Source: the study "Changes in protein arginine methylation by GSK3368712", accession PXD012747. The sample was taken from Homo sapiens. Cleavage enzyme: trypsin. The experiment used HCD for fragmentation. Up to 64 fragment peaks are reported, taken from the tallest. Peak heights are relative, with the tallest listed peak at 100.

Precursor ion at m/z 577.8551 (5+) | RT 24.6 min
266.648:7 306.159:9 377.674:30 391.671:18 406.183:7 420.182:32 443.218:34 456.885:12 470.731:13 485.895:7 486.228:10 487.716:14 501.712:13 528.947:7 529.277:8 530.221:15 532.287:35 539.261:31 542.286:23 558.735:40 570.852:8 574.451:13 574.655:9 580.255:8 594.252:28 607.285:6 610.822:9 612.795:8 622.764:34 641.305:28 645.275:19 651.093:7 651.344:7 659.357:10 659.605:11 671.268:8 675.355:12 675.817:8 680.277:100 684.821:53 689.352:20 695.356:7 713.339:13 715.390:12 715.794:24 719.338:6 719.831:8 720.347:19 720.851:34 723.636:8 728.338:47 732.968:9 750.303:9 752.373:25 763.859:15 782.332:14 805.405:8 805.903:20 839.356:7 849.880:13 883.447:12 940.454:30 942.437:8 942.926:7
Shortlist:
  DGR[+14.0157]GMGGHGYGGAGDASSGFHGGHFVHMR, high, 99%
PTMs: methylation on R3
Calculated mass: 2884.2419 Da
Precursor mass error: -1.0 ppm
Matched intensity: 67%
Bond coverage: 19 of 28
Source protein: Heterogeneous nuclear ribonucleoprotein H3 (HNRNPH3, P31942)
Location: 172-200
Species: Homo sapiens
Stretches of unproven order: D1-G7, G22-H24, M28-R29
Assignments: 680.277 b15(2+), 684.821 y12(2+), 728.338 y13(2+), 558.735 b12(2+), 443.218 y3, 622.764 b14(2+), 420.182 b9(2+), 539.261 y9(2+), 940.454 y8, 641.305 y11(2+), 594.252 b13(2+), 715.794 b16(2+), 542.286 y4, 689.352 y5, 645.275 b7, 391.671 b8(2+), 530.221 b11(2+), 763.859 y14(2+), 782.332 b8, 470.731 y8(2+), 501.712 b10(2+), 849.880 y16(2+), 574.451 parent-NH3(5+), 456.885 y12(3+), 486.228 y13(3+)+i, 306.159 y2, 732.968 b24(3+), 750.303 b17-H2O(2+), 574.655 parent-NH3(5+)+i, 612.795 y10(2+), 671.268 b15-H2O(2+), 675.817 y12-H2O(2+), 839.356 b9, 485.895 y13(3+), 719.338 y13-H2O(2+)